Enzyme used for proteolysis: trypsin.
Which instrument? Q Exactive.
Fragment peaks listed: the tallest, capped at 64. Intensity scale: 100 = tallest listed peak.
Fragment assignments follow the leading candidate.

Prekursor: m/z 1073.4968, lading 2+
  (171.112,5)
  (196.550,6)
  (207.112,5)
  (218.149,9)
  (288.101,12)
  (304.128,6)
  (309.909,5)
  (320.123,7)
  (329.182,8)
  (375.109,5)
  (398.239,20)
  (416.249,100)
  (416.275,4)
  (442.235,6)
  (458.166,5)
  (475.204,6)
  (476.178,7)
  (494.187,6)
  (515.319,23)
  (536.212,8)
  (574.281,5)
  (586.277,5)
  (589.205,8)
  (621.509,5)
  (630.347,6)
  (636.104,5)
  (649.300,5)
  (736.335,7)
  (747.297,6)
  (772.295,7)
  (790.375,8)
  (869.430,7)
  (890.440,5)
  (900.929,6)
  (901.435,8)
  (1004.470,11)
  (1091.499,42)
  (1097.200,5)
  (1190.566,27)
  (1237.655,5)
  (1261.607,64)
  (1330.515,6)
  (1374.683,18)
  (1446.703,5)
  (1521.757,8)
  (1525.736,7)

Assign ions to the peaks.
171.112 is int AV, 218.149 is y_2, 288.101 is b_3-18, 320.123 is int FGD, 398.239 is y_4-18, 416.249 is y_4, 515.319 is y_5, 630.347 is y_6, 772.295 is b_7, 790.375 is y_7, 1004.470 is y_9, 1091.499 is y_10, 1190.566 is y_11, 1261.607 is y_12, 1374.683 is y_13, 1521.757 is y_14

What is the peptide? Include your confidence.
MSSFGDFIAVSDVC[Carbamidomethyl]DVPTAK (prob. 0.99)

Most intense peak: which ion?
m/z 416.249 = y_4; the last 4 residues (PTAK), charge 1+.